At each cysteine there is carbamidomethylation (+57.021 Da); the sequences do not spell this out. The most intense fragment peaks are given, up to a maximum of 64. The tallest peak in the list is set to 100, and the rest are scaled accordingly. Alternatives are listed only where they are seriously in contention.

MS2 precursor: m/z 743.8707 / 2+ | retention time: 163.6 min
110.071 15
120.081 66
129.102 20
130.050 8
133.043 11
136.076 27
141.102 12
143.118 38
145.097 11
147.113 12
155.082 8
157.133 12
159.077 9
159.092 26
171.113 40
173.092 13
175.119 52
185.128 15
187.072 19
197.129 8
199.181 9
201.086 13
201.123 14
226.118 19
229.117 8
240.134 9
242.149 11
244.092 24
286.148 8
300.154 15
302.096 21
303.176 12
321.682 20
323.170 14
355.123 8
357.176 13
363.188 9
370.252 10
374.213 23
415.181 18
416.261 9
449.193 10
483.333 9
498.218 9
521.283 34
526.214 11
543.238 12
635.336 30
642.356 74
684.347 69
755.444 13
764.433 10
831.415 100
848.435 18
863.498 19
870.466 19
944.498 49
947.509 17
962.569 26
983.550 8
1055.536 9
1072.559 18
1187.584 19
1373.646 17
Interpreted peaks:
175.119,y1
303.176,y2
374.213,y3
521.283,y4
684.347,y5
831.415,y6
944.498,y7
1072.559,y8
1187.584,y9
1373.646,y11
171.113,b2
300.154,b3
415.181,b4
543.238,b5
286.148,y2-NH3
1055.536,y8-NH3
526.214,b5-NH3
143.118,a2
159.077,int GE-CO
187.072,int GE
242.149,int QL
244.092,int DQ
302.096,int GED
357.176,int DQL
120.081,imm. F
136.076,imm. Y
Shortlist:
- IGEDQLFYFAQR	99%
Modified residues: none | Theoretical neutral mass: 1485.7252 Da | Backbone bonds with an ion: 11 of 11 | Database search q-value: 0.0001

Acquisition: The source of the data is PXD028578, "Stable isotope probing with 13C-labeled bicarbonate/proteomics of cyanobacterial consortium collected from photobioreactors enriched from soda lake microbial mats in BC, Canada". Sample conditions: organism: cyanobacterial consortium (Candidatus Phormidium alkaliphilum with heterotrophic bacteria); material: cell pellet; treatment: 13C-bicarbonate (2% 13C); setting: stirred photobioreactor, 16:8 h light:dark. Protein cleavage by trypsin. Acquisition details: instrument Q Exactive, fragmentation HCD.